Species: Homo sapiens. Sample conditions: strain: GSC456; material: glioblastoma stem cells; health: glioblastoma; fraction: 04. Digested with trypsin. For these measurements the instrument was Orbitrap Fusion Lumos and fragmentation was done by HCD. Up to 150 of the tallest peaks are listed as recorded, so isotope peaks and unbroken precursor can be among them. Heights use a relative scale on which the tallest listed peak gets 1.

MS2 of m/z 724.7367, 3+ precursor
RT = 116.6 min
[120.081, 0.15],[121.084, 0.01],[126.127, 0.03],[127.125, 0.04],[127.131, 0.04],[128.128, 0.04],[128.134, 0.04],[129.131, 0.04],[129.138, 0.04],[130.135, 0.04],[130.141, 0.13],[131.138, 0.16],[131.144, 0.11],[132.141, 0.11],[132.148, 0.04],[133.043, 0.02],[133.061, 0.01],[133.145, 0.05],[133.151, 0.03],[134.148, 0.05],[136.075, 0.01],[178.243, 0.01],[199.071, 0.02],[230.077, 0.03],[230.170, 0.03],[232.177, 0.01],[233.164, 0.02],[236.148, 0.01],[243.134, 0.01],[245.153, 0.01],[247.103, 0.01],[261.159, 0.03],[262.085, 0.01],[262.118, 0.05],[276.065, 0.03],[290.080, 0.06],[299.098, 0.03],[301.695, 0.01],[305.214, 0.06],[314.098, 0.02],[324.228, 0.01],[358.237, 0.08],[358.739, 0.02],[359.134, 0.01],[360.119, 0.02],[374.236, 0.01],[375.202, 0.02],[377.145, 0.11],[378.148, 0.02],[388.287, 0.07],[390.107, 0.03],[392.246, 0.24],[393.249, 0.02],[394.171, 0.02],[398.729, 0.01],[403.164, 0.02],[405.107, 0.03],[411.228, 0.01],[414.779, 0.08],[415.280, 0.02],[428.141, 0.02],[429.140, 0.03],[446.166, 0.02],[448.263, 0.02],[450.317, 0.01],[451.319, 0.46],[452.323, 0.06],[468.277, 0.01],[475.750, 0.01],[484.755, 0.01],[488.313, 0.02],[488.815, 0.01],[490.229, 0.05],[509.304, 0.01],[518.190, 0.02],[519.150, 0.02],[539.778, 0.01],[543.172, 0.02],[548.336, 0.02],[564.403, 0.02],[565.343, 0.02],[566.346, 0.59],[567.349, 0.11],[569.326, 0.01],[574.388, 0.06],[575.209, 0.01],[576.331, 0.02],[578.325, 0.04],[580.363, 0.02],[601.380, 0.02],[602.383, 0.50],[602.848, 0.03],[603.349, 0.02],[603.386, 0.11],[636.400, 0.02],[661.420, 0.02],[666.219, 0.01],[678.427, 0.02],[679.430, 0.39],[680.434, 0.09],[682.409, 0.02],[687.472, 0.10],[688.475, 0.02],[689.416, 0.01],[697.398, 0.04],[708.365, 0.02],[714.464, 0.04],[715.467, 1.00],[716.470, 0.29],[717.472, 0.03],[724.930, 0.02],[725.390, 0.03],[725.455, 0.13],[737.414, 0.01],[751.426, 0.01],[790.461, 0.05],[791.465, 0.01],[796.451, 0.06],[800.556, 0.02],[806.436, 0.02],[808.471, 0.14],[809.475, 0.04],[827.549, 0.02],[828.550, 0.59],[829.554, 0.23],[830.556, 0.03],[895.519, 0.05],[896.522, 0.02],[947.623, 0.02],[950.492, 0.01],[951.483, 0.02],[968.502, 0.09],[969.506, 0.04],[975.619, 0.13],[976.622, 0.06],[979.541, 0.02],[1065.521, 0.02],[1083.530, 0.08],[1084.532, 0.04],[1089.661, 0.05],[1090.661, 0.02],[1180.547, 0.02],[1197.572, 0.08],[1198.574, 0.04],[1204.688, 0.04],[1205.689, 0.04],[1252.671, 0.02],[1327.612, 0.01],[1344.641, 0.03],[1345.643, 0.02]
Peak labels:
ion	m/z
y1+ +K(tmtpro)	451.319
y2+ +D	566.346
y3+ +L	679.430
y4+ +E	808.471
y5+ +C(cam)	968.502
y5++	484.755
y6+ +D	1083.530
y7+ +N	1197.572
y8+ +F	1344.641
b1+ +(tmtpro)-S	392.246
b3+ +PL	602.383
b4+ +I	715.467
b5+ +I	828.550
b6+ +F	975.619
b7+ +N	1089.661
b8+ +D	1204.688
y2-H2O+	548.336
y3-H2O+	661.420
y4-H2O+	790.461
y5-H2O+	950.492
y5-NH3+	951.483
y5-H2O++	475.750
y6-H2O+	1065.521
y7-NH3+	1180.547
y8-NH3+	1327.612
a3+	574.388
a4+	687.472
a5+	800.556
a6+	947.623
int ND	230.077
int IF-CO	233.164
int EL	243.134
int IF	261.159
int C(cam)E-CO	262.085
int FN	262.118
int DC(cam)	276.065
int C(cam)E	290.080
int PLI	324.228
int IFN	375.202
int FND	377.145
int NDC(cam)	390.107
int C(cam)EL	403.164
int DC(cam)E	405.107
int IFND	490.229
int DC(cam)EL	518.190
int NDC(cam)E	519.150
imm. F	120.081
imm. C(cam)	133.043
whole tag	305.214
reporter ion	126.127
reporter ion	127.125
reporter ion	127.131
reporter ion	128.128
reporter ion	128.134
reporter ion	129.131
reporter ion	129.138
reporter ion	130.135
reporter ion	130.141
reporter ion	131.138
reporter ion	131.144
reporter ion	132.141
reporter ion	132.148
reporter ion	133.145
reporter ion	133.151
reporter ion	134.148
imm. F isotope	121.084
int FND isotope	378.148
b1+ isotope	393.249
y1+ isotope	452.323
y2+ isotope	567.349
b3+ isotope	603.386
y3+ isotope	680.434
a4+ isotope	688.475
b4+ isotope	716.470
b4+ 2nd isotope	717.472
y4-H2O+ isotope	791.465
y4+ isotope	809.475
b5+ isotope	829.554
b5+ 2nd isotope	830.556
y5+ isotope	969.506
b6+ isotope	976.622
y6+ isotope	1084.532
b7+ isotope	1090.661
y7+ isotope	1198.574
b8+ isotope	1205.689
y8+ isotope	1345.643
Likeliest peptide: (tmtpro)-SPLIIFNDC(cam)ELDK(tmtpro) (99%)
Modifications: a TMTpro tag on the N-terminus, carbamidomethylation on C9 and a TMTpro tag on K13
Calculated monoisotopic mass: 2171.1793 Da
Intensity explained: 84%
Backbone bonds with an ion: 11 of 12
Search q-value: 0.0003
Observed mass: 2171.188 Da